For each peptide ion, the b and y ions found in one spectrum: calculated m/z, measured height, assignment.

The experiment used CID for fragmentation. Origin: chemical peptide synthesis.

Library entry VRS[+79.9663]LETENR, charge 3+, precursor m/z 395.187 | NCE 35
175.119 3 = y1, 209.606 1 = y3^2+, 212.091 3 = b3^2+,
256.177 2 = b2, 260.130 69 = y4^2+, 268.633 3 = b4^2+,
289.162 27 = y2, 324.651 5 = y5^2+, 333.155 100 = b5^2+,
381.193 3 = y6^2+, 383.678 67 = b6^2+, 418.204 35 = y3,
423.175 4 = b3, 448.200 8 = b7^2+, 505.221 1 = b8^2+,
519.252 83 = y4, 542.743 3 = y8^2+, 648.295 2 = y5,
665.302 28 = b5

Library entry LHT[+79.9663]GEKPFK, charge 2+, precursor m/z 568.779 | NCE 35
245.096 7 = b4^2+, 251.150 100 = b2, 260.168 6 = y4^2+,
294.181 8 = y2, 309.618 3 = b5^2+, 324.689 4 = y5^2+,
353.200 3 = y6^2+, 373.665 17 = b6^2+, 391.234 53 = y3,
422.192 6 = b7^2+, 432.164 25 = b3, 443.707 2 = y7^2+,
489.186 8 = b4, 495.726 8 = b8^2+, 512.237 44 = y8^2+,
618.228 40 = b5, 648.372 10 = y5, 705.393 62 = y6,
746.323 28 = b6, 843.376 4 = b7, 886.407 41 = y7,
990.444 12 = b8, 1023.466 3 = y8

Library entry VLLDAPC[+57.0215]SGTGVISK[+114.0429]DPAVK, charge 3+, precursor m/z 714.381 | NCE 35
213.160 5 = b2, 246.181 1 = y2, 326.244 4 = b3,
386.222 1 = y6^2+, 414.271 12 = y4, 429.738 2 = y7^2+,
441.271 4 = b4, 486.280 5 = y8^2+, 512.308 11 = b5,
529.298 4 = y5, 564.325 2 = y10^2+, 609.361 3 = b6,
614.848 3 = y11^2+, 643.359 32 = y12^2+, 686.875 9 = y13^2+,
766.891 2 = y14^2+, 769.391 3 = b7, 771.436 4 = y6,
806.922 4 = b15^2+, 815.417 100 = y15^2+, 850.935 21 = y16^2+,
856.423 1 = b8, 858.468 8 = y7, 864.435 8 = b16^2+,
908.449 65 = y17^2+, 913.445 2 = b9, 948.480 3 = b18^2+,
964.991 54 = y18^2+, 971.552 5 = y8, 998.014 4 = b19^2+,
1021.533 5 = y19^2+, 1070.620 1 = y9, 1071.514 2 = b11,
1170.582 2 = b12, 1283.666 1 = b13

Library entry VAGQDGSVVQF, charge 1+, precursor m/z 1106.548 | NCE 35
356.193 3 = b4, 393.213 3 = y3, 471.220 15 = b5,
492.282 2 = y4, 528.241 4 = b6, 579.314 13 = y5,
615.273 15 = b7, 636.335 14 = y6, 714.342 69 = b8,
751.362 12 = y7, 813.410 94 = b9, 879.421 6 = y8,
936.442 43 = y9, 941.469 100 = b10, 1007.479 3 = y10

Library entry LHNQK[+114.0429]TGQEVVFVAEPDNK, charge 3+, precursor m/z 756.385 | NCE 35
247.130 1 = b4^2+, 251.150 4 = b2, 261.156 10 = y2,
337.161 1 = y6^2+, 365.193 3 = b3, 368.198 6 = b5^2+,
376.183 4 = y3, 418.722 3 = b6^2+, 447.233 3 = b7^2+,
460.230 3 = y8^2+, 473.235 37 = y4, 493.252 7 = b4,
511.262 6 = b8^2+, 559.298 3 = y10^2+, 575.784 15 = b9^2+,
602.278 26 = y5, 623.819 12 = y11^2+, 625.318 66 = b10^2+,
673.315 42 = y6, 674.852 100 = b11^2+, 716.359 12 = y13^2+,
735.390 15 = b5, 748.386 16 = b12^2+, 772.384 23 = y7,
797.920 59 = b13^2+, 833.439 63 = b14^2+, 836.437 5 = b6,
887.952 3 = y15^2+, 893.459 4 = b7, 897.960 70 = b15^2+,
919.452 53 = y8, 946.487 4 = b16^2+, 951.981 3 = y16^2+,
1004.000 10 = b17^2+, 1009.003 12 = y17^2+, 1018.520 26 = y9,
1021.517 4 = b8, 1061.022 12 = b18^2+, 1077.532 2 = y18^2+,
1117.589 6 = y10, 1246.631 2 = y11, 1249.628 2 = b10,
1348.697 2 = b11

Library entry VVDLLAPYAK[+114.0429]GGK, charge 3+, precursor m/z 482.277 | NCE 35
199.144 14 = b2, 261.156 6 = y3, 314.171 4 = b3,
417.727 27 = y7^2+, 427.255 3 = b4, 453.246 13 = y8^2+,
503.294 4 = y4, 509.788 12 = y9^2+, 540.339 5 = b5,
566.330 8 = y10^2+, 574.331 5 = y5, 592.837 4 = b10^2+,
611.376 7 = b6, 623.843 100 = y11^2+, 649.859 1 = b12^2+,
673.377 13 = y12^2+, 708.429 2 = b7, 737.394 2 = y6,
834.447 12 = y7, 905.484 3 = y8

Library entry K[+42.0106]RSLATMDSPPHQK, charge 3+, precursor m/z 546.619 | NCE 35
255.145 3 = y4^2+, 264.169 2 = b4^2+, 275.171 13 = y2,
299.687 5 = b5^2+, 303.672 39 = y5^2+, 327.214 10 = b2,
347.188 48 = y6^2+, 350.211 13 = b6^2+, 404.701 23 = y7^2+,
412.230 9 = y3, 414.246 4 = b3, 415.731 14 = b7^2+,
470.221 23 = y8^2+, 473.245 39 = b8^2+, 509.283 45 = y4,
516.761 52 = b9^2+, 520.745 27 = y9^2+, 527.330 22 = b4,
556.264 6 = y10^2+, 565.287 5 = b10^2+, 598.367 56 = b5,
606.336 100 = y5, 612.806 5 = y11^2+, 613.814 4 = b11^2+,
656.322 3 = y12^2+, 682.343 75 = b12^2+, 693.368 50 = y6,
699.415 79 = b6, 734.372 9 = y13^2+, 746.372 51 = b13^2+,
808.395 69 = y7, 830.455 21 = b7, 939.435 15 = y8,
945.482 39 = b8, 1032.514 19 = b9, 1040.483 2 = y9

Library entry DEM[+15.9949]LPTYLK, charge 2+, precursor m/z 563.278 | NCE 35
245.077 10 = b2, 260.197 6 = y2, 392.112 40 = b3,
423.260 5 = y3, 441.244 26 = y7^2+, 505.196 30 = b4,
505.765 7 = y8^2+, 524.308 4 = y4, 602.249 2 = b5,
621.361 100 = y5, 703.297 2 = b6, 734.445 44 = y6,
866.360 5 = b7, 881.480 37 = y7, 979.444 12 = b8

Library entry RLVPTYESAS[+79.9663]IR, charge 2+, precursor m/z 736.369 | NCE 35
270.192 7 = b2, 288.203 100 = y2, 369.261 61 = b3,
371.660 3 = y6^2+, 430.237 4 = b7^2+, 453.192 3 = y7^2+,
455.201 19 = y3, 466.314 5 = b4, 473.753 10 = b8^2+,
503.716 4 = y8^2+, 509.272 2 = b9^2+, 526.238 8 = y4,
552.242 5 = y9^2+, 567.361 8 = b5, 592.771 9 = b10^2+,
601.776 1 = y10^2+, 613.271 32 = y5, 649.313 6 = b11^2+,
658.318 10 = y11^2+, 730.425 5 = b6, 742.313 2 = y6,
859.467 80 = b7, 905.376 11 = y7, 946.499 16 = b8,
1006.424 9 = y8, 1017.536 17 = b9, 1103.477 58 = y9,
1184.535 6 = b10, 1202.545 10 = y10, 1297.619 12 = b11,
1315.629 4 = y11

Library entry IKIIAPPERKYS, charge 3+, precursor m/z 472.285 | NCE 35
199.108 2 = y3^2+, 242.186 11 = b2, 270.199 2 = b5^2+,
277.158 1 = y4^2+, 355.270 6 = b3, 367.252 4 = b7^2+,
438.732 28 = y7^2+, 530.793 17 = y9^2+, 539.392 1 = b5,
573.872 1 = b10^2+, 587.335 100 = y10^2+, 651.382 10 = y11^2+,
779.405 3 = y6, 876.457 4 = y7, 947.495 2 = y8

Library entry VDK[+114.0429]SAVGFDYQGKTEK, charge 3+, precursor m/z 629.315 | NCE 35
215.103 4 = b2, 253.153 1 = y4^2+, 276.155 1 = y2,
345.693 4 = y6^2+, 377.203 8 = y3, 386.203 4 = b7^2+,
427.224 25 = y7^2+, 457.241 24 = b3, 459.738 3 = b8^2+,
484.738 13 = y8^2+, 505.298 2 = y4, 517.251 3 = b9^2+,
544.273 16 = b4, 558.272 96 = y9^2+, 562.320 22 = y5,
586.783 64 = y10^2+, 598.783 7 = b10^2+, 615.310 13 = b5,
636.317 8 = y11^2+, 662.812 4 = b11^2+, 671.836 43 = y12^2+,
690.378 10 = y6, 691.323 3 = b12^2+, 714.378 16 = b6,
715.352 100 = y13^2+, 755.370 5 = b13^2+, 771.400 7 = b7,
836.420 54 = y14^2+, 853.441 12 = y7, 870.415 14 = b15^2+,
893.934 78 = y15^2+, 918.468 4 = b8, 968.468 8 = y8,
1033.495 7 = b9, 1115.537 2 = y9, 1172.558 6 = y10